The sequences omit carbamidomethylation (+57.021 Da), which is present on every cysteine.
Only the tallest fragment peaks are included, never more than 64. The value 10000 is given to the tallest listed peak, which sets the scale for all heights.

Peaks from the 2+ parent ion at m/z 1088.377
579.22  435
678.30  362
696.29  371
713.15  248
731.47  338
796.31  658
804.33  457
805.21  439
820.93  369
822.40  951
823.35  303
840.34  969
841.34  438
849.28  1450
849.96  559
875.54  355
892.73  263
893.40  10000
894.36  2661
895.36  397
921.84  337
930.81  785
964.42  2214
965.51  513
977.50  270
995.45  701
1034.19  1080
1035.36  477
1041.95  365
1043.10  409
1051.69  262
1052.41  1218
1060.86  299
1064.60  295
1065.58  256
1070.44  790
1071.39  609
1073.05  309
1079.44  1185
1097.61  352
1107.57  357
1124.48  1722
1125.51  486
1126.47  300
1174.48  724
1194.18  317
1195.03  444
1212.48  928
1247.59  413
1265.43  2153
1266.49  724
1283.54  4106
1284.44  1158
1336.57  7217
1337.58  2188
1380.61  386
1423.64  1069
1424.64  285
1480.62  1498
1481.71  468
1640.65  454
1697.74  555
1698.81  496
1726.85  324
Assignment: GEEYGCGSPDCAPGCECDR 99%
Modified residues: only the fixed ones
Elemental formula: C82H122N26O36S4
Theoretical neutral mass: 2174.7398 Da
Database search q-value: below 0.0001
Species: Eubacterium limosum
Neutral mass: 2174.739 Da
Interpreted peaks: y7 at 893.40, y11 at 1336.57, b12 at 1283.54, y7 isotope at 894.36, y8 at 964.42, y11 isotope at 1337.58, b12-H2O at 1265.43, y9 at 1124.48, y13 at 1480.62, y15++ at 849.28, b10 at 1052.41, p-H2O++ at 1079.44, b12 isotope at 1284.44, y12 at 1423.64, b8 at 840.34, b8-H2O at 822.40, b11 at 1212.48, b12-H2O isotope at 1266.49, y17++ at 995.45, y6 at 796.31, y15 at 1697.74, y8 isotope at 965.51, y15 isotope at 1698.81, y9 isotope at 1125.51, y13 isotope at 1481.71, y14 at 1640.65, b8 isotope at 841.34, y4 at 579.22, b13 at 1380.61, b6 at 696.29, y14++ at 820.93, b6-H2O at 678.30, y12 isotope at 1424.64

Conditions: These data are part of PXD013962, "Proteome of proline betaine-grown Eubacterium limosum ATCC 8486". The biological source of the sample is Eubacterium limosum. Sample conditions: strain: ATCC 8486; material: cells; medium: defined medium with 50 mM proline betaine; treatment: growth substrate proline betaine. Digestion: trypsin. Measurements were performed with Orbitrap Fusion as the instrument. Fragments were measured at unit resolution, so match them within 0.5 m/z.